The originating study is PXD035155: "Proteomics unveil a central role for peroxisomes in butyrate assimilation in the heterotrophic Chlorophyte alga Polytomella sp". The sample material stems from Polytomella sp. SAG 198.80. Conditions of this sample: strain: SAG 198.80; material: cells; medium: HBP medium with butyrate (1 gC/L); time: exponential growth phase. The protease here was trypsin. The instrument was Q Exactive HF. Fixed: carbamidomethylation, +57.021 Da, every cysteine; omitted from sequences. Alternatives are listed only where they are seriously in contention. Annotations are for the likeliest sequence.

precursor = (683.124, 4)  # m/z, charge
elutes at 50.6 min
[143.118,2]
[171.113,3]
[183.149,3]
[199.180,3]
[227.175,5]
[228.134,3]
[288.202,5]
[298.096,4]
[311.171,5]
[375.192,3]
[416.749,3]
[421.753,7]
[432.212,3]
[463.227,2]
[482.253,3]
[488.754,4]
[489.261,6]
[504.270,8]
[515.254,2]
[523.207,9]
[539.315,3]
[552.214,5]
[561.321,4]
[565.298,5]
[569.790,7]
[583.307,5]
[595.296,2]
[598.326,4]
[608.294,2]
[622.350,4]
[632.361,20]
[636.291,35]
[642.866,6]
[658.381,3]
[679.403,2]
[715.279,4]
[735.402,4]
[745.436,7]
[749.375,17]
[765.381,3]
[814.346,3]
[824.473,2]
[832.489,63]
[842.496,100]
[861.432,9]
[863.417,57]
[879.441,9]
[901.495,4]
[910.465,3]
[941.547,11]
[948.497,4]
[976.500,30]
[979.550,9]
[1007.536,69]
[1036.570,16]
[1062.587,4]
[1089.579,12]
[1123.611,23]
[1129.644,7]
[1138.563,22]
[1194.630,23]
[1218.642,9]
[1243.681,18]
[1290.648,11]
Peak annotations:
561.321: y5
632.361: y6
745.436: y7
842.496: y8
421.753: y8(2+)
1129.644: y11
1243.681: y12
622.350: y12(2+)
298.096: b2
523.207: b5
636.291: b6
749.375: b7
375.192: b7(2+)
863.417: b8
432.212: b8(2+)
976.500: b9
488.754: b9(2+)
1089.579: b10
1290.648: b12
608.294: a6
199.180: IL-28 internal
227.175: IL internal
228.134: LN internal
311.171: NPV internal
583.307: PIAAET internal
Interpretation: HCPGAILNIISNPVNSTVPIAAETLK (prob. 0.99)
Mods: only the fixed ones; Elemental formula: C120H201N33O37S; Matched intensity: 51%; Backbone bonds with an ion: 14 of 25; Protein: Malate dehydrogenase (PPAR00522_LOCUS17819, A0A6U0Y689); Order not shown by the fragments: H1-C2, P3-A5, S11-N12, P13-V14, S16-V18, A22-K26